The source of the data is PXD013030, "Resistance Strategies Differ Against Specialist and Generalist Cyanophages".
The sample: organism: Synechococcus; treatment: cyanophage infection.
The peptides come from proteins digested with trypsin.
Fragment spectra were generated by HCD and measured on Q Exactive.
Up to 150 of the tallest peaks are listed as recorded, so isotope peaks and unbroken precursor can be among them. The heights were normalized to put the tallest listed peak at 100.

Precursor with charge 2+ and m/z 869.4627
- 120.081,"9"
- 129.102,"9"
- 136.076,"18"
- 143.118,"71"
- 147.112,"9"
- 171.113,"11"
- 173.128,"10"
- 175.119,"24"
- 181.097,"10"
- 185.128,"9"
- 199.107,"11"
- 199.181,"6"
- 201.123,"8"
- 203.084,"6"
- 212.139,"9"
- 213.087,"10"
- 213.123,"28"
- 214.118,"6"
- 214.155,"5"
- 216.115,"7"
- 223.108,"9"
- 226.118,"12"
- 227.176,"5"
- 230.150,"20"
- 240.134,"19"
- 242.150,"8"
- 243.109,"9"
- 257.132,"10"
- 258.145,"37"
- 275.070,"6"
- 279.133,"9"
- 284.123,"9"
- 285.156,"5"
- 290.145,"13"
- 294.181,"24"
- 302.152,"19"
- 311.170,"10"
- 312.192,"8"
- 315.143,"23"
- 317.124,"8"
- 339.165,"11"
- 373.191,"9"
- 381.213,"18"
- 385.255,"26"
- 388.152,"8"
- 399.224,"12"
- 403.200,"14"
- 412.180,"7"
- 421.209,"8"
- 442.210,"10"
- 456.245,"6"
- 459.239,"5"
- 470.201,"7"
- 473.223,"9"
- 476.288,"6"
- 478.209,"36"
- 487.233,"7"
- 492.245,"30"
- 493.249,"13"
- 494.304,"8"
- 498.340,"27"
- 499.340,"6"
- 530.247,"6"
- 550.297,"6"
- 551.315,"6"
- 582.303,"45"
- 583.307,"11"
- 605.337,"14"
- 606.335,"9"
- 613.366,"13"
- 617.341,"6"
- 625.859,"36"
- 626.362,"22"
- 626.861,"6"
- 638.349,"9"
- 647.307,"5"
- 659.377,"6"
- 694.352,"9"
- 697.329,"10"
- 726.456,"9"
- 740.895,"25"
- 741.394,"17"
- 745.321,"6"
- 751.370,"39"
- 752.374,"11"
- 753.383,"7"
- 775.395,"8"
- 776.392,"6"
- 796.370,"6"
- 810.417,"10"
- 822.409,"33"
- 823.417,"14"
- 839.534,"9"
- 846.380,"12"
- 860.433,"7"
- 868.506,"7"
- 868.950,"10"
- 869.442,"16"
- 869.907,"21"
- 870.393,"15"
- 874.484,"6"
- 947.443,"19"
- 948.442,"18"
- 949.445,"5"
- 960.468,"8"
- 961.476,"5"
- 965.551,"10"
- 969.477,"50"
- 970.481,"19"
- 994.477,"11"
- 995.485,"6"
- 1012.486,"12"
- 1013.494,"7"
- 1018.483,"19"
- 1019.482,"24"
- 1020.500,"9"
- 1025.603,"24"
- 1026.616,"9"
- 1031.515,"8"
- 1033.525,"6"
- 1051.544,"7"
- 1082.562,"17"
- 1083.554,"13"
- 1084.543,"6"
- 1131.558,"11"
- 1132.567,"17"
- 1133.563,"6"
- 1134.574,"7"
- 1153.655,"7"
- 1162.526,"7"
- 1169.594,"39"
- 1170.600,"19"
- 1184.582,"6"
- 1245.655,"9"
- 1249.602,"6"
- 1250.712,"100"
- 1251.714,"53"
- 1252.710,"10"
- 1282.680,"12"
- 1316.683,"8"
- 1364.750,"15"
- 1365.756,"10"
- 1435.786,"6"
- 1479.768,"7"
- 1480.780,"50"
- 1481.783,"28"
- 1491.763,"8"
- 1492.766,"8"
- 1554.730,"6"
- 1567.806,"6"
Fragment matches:
147.112: y(1) +K
294.181: y(2) +F
550.297: y(5) +GQA
694.352: y(7) +GS
751.370: y(8) +G
822.409: y(9) +A
969.477: y(10) +F
1082.562: y(11) +L
1169.594: y(12) +S
1282.680: y(13) +L
1480.780: y(15) +PT
740.895: y(15)(2+)
1567.806: y(16) +S
171.113: b(1) +(cam)-L
258.145: b(2) +S
456.245: b(4) +PT
1245.655: b(13)
129.102: y(1)-18
403.200: y(9)-17(2+)
240.134: b(2)-18
551.315: b(5)-18
638.349: b(6)-18
143.118: a(1)
230.150: a(2)
312.192: internal PTL
399.224: internal SPTL
659.377: internal PTLSLF
120.081: Imm-F
741.394: y(15)(2+) isotope
752.374: y(8) isotope
753.383: y(8) 2nd isotope
823.417: y(9) isotope
970.481: y(10) isotope
1170.600: y(12) isotope
1481.783: y(15) isotope
Leading candidate: (cam)-LSPTLSLFAGGSGQAFK
Confidence: 85%
Runners-up: none
PTMs: carbamidomethylation on the N-terminus; Calculated monoisotopic mass: 1736.9097 Da; Error: +0.6 ppm; Explained intensity: 32%; Backbone bonds with an ion: 13 of 16; Observed mass: 1736.911 Da; Residues the ladder does not order: P3-T4, G11-S12, Q14-A15